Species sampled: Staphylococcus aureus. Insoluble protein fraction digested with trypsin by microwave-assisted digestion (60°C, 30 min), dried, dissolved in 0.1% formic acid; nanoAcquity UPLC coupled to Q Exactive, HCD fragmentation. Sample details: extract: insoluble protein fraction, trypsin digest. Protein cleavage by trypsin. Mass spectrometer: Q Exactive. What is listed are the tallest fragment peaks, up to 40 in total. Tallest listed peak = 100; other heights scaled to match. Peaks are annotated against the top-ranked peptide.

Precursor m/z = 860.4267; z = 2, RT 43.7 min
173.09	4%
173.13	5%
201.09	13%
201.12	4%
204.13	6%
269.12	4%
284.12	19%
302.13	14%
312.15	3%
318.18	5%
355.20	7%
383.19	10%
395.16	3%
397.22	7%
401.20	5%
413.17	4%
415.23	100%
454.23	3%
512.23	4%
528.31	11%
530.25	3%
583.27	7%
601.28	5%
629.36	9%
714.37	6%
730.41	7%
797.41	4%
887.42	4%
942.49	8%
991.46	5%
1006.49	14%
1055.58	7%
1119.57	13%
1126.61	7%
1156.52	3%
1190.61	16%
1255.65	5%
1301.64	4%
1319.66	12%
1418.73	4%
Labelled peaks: 204.13 -> y2, 318.18 -> y3, 415.23 -> y4, 528.31 -> y5, 629.36 -> y6, 730.41 -> y7, 1006.49 -> y9, 1119.57 -> y10, 1190.61 -> y11, 1319.66 -> y12, 1418.73 -> y13, 201.09 -> b2, 302.13 -> b3, 401.20 -> b4, 530.25 -> b5, 601.28 -> b6, 714.37 -> b7, 397.22 -> y4-18, 942.49 -> y9-64, 1055.58 -> y10-64, 1126.61 -> y11-64, 1255.65 -> y12-64, 1301.64 -> y12-18, 284.12 -> b3-18, 383.19 -> b4-18, 512.23 -> b5-18, 583.27 -> b6-18, 173.09 -> a2, 173.13 -> int TV-28, 201.12 -> int TV, 269.12 -> int PNG
Best candidate: AETVEALM(ox)ETTLPNGK, 0.99
Modified residues: oxidation on M8
Molecular formula: C72H122N18O28S
Calculated monoisotopic mass: 1718.8397 Da
Mass error: -0.5 ppm
Intensity explained: 90%
Bonds covered: 12 of 15
Residues whose order the peaks leave open: A1-E2, M8-E9, G15-K16